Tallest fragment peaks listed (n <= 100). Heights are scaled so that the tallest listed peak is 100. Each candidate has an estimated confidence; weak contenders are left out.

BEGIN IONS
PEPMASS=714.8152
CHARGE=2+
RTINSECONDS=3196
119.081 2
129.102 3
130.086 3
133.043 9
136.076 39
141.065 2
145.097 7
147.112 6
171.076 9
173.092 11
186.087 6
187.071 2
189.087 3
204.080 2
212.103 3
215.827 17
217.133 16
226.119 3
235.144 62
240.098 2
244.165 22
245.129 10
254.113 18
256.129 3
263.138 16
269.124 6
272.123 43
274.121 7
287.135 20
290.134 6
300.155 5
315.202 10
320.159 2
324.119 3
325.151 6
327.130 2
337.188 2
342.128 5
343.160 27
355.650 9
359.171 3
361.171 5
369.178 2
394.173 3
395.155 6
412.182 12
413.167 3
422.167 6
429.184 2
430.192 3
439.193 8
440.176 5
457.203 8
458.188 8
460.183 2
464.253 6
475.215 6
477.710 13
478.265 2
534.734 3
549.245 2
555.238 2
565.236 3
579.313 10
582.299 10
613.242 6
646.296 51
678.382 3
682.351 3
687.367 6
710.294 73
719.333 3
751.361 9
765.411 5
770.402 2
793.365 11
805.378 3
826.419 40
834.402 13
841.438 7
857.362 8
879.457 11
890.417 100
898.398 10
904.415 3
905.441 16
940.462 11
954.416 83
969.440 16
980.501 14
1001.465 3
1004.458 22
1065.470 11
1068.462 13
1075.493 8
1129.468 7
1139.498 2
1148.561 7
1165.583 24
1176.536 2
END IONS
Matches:
1. STTANPFPSM[Oxidation]M[Oxidation]GR	99%
Mods: oxidation on M10 and oxidation on M11
Mass error: -1.0 ppm
Share of listed intensity explained: 48%
Backbone bonds with an ion: 7 of 12
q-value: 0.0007
Observed mass: 1427.616 Da
Ion assignments:
mz,ion
171.076,b2-H2O
189.087,b2
269.124,int. TAN-H2O
272.123,b3-H2O
287.135,int. TAN
290.134,b3
343.160,b4-H2O
355.650,y6++
359.171,int. NPF
361.171,b4
429.184,y7++
457.203,b5-H2O
458.188,b5-NH3
475.215,b5
477.710,y8++
534.734,y9++
549.245,y5-CH4SO
555.238,b6-NH3
613.242,y5
646.296,y6-CH4SO
710.294,y6
719.333,b7
793.365,y7-CH4SO
857.362,y7
890.417,y8-CH4SO
954.416,y8
1004.458,y9-CH4SO
1068.462,y9
1075.493,y10-CH4SO
1139.498,y10
1176.536,y11-CH4SO

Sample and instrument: Sample details: organism: microbial mat metagenome (Epsilon- and Gammaproteobacteria); material: filamentous microbial biofilm; setting: shallow-water marine gas vent, about 3 m depth; extract: total protein, Laemmli buffer and urea, in-gel trypsin digest; method: label-free nanoLC-MS/MS, C18, Q Exactive HF, data-dependent acquisition. Digestion of the proteins employed trypsin.